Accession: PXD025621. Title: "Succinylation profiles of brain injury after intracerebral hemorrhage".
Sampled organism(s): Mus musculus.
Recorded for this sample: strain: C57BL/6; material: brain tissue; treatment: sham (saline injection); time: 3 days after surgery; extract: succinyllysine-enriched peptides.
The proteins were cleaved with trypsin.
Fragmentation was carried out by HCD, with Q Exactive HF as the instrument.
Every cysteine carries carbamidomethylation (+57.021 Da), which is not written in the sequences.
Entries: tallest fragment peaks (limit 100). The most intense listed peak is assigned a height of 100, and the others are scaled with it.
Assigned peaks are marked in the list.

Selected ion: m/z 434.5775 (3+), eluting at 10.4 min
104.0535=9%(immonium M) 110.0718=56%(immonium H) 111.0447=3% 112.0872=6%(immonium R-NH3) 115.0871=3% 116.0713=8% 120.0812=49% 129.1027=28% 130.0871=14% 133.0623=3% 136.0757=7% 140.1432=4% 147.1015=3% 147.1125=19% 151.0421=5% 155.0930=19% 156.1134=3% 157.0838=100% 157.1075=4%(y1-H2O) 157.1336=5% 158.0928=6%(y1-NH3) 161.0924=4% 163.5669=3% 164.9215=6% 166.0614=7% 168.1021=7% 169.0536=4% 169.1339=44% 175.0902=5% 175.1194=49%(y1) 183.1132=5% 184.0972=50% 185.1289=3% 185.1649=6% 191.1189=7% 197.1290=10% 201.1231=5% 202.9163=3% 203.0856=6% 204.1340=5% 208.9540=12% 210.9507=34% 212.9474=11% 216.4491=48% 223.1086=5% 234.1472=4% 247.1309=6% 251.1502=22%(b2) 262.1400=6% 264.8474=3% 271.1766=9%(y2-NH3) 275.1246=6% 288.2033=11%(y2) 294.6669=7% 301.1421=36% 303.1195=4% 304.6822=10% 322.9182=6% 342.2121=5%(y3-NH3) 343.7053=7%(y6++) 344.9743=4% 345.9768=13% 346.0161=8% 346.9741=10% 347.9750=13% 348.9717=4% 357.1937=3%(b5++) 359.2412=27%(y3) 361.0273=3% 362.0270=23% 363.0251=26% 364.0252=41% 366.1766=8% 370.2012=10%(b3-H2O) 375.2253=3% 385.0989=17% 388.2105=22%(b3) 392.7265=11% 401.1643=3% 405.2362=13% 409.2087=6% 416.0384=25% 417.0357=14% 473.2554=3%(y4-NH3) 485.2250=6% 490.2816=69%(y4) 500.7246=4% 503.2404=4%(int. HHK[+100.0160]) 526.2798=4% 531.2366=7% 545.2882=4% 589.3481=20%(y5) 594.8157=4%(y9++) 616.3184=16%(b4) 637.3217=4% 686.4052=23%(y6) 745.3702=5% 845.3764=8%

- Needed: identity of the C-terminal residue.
  That is arginine (R).

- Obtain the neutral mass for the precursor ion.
  1300.711 Da, calculated as (m/z − 1.00728) × 3.

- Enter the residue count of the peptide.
  10 amino acid residues.

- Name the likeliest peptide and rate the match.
  LHHK[+100.0160]PVMALR [very likely]

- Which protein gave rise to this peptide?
  Alpha-aminoadipic semialdehyde synthase, mitochondrial (Aass, Q99K67), residues 20 to 29.